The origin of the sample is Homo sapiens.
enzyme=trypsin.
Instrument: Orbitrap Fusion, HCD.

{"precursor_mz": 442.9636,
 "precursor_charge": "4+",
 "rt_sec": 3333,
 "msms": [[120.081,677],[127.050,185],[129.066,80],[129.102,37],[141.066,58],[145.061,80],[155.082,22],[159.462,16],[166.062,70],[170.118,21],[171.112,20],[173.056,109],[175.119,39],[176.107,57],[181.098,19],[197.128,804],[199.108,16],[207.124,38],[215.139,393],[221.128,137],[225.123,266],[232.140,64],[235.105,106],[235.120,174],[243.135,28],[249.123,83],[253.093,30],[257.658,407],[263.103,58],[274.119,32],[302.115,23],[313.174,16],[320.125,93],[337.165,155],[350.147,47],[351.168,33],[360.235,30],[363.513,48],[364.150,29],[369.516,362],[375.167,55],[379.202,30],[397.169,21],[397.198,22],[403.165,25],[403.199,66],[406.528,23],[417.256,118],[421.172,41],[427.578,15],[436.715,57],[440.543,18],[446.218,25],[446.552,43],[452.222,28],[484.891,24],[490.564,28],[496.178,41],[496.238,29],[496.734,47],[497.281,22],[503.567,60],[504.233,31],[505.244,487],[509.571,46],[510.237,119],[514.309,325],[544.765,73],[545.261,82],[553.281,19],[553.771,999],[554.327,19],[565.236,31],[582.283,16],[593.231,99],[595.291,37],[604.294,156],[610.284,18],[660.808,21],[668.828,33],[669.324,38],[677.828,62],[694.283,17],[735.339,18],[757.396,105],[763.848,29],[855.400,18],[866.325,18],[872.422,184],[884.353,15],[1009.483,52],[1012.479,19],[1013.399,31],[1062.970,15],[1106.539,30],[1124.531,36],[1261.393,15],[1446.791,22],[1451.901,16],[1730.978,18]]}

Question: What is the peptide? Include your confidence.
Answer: ELGDFTPHDNEPGKGR 0.99

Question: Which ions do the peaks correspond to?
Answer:
mz,ion
175.119,y1
232.140,y2
360.235,y3
417.256,y4
514.309,y5
257.658,y5^2
757.396,y7
379.202,y7^2
872.422,y8
436.715,y8^2
1009.483,y9
505.244,y9^2
337.165,y9^3
1106.539,y10
553.771,y10^2
369.516,y10^3
604.294,y11^2
403.199,y11^3
677.828,y12^2
452.222,y12^3
735.339,y13^2
490.564,y13^3
763.848,y14^2
509.571,y14^3
243.135,b2
497.281,y5-NH3
313.174,y6-H2O^2
855.400,y8-NH3
496.238,y9-H2O^2
496.734,y9-NH3^2
544.765,y10-H2O^2
545.261,y10-NH3^2
595.291,y11-H2O^2
668.828,y12-H2O^2
225.123,b2-H2O
397.169,b4-H2O
215.139,a2
145.061,int(GD-CO)
155.082,int(PG)
171.112,int(LG)
173.056,int(GD)
181.098,int(TP-H2O)
199.108,int(TP)
207.124,int(PH-CO)
221.128,int(FT-CO)
235.120,int(PH)
249.123,int(FT)
253.093,int(HD)
263.103,int(DF)
320.125,int(GDF)
350.147,int(PHD)
364.150,int(DFT)
421.172,int(GDFT)
496.178,int(HDNE)
593.231,int(PHDNE)
120.081,imm(F)
669.324,y12-H2O^2 iso1

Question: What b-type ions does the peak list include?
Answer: b2.

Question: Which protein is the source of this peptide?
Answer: PAX3- and PAX7-binding protein 1 (PAXBP1, Q9Y5B6), residues 237 to 252.

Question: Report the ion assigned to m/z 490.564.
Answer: The peak at m/z 490.564 is assigned to y13^3, which represents the last 13 residues (DFTPHDNEPGKGR), charge 3+.

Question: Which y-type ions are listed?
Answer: y1, y2, y3, y4, y5, y7, y8, y9, y10, y11, y12, y13 and y14.